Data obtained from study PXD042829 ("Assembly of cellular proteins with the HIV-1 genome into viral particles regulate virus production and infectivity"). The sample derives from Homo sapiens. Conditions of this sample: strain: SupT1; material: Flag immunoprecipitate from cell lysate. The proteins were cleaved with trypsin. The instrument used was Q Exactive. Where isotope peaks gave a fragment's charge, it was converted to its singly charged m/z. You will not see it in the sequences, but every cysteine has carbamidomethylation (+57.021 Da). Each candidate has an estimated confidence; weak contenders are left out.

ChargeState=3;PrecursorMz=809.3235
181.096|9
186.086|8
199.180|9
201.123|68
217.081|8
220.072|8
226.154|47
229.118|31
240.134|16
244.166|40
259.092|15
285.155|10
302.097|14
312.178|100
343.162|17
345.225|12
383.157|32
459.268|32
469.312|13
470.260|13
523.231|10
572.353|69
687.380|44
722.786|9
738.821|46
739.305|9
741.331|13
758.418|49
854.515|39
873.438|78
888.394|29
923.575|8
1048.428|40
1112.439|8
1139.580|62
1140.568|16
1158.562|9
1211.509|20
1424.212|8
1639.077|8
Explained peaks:
mz,ion
1048.428,y21(2+)
888.394,y9-17
Best candidate: NSEGDGDMEGEGNTQKNEGMGGGR
Est. probability: 0.60